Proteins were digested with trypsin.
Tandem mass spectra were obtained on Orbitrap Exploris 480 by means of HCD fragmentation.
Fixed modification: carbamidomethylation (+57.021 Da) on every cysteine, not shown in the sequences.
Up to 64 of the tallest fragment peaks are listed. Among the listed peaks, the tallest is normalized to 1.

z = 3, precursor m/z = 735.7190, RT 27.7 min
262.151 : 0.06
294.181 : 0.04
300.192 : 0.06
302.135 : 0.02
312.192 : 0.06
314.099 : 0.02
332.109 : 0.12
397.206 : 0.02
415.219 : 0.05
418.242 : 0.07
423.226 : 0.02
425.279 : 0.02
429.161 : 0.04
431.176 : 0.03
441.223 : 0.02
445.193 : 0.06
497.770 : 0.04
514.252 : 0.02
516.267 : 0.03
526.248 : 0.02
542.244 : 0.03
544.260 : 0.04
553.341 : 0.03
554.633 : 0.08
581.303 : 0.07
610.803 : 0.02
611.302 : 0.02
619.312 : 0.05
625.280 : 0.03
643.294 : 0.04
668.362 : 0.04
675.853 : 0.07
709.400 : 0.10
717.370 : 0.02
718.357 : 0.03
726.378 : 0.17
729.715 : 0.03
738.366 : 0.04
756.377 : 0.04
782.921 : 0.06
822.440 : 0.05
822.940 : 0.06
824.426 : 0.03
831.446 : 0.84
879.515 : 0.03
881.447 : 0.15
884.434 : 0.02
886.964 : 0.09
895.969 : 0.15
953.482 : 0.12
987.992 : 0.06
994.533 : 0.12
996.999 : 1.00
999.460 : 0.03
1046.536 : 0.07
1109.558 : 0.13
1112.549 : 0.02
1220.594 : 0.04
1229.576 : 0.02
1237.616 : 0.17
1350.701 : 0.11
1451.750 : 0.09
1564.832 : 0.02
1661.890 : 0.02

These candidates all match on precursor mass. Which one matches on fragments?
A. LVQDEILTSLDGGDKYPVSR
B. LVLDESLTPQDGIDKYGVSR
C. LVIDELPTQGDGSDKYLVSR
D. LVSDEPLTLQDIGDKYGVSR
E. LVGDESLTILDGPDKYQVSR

D

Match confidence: 99%
Interpreted peaks: 262.151: y2 | 294.181: int. PLT-H2O | 300.192: b3 | 302.135: int. VSD | 312.192: int. PLT | 314.099: int. SDE-H2O | 332.109: int. SDE | 397.206: b4-H2O | 415.219: b4 | 418.242: y4 | 425.279: int. PLTL | 429.161: int. SDEP | 431.176: int. VSDE | 441.223: y8^2+ | 497.770: y9^2+ | 516.267: a5 | 526.248: b5-H2O | 544.260: b5 | 581.303: y5 | 610.803: y11-NH3^2+ | 611.302: y11-NH3^2+ isotope | 619.312: y11^2+ | 668.362: int. PLTLQD | 675.853: y12^2+ | 709.400: y6 | 717.370: y13-H2O^2+ | 726.378: y13^2+ | 729.715: parent-H2O^3+ | 782.921: y14^2+ | 822.440: y15-H2O^2+ | 822.940: y15-NH3^2+ | 824.426: y7 | 831.446: y15^2+ | 881.447: y8 | 886.964: y16-H2O^2+ | 895.969: y16^2+ | 953.482: y17^2+ | 987.992: y18-H2O^2+ | 994.533: y9 | 996.999: y18^2+ | 1046.536: y19^2+ | 1109.558: y10 | 1220.594: y11-NH3 | 1237.616: y11 | 1350.701: y12 | 1451.750: y13 | 1564.832: y14 | 1661.890: y15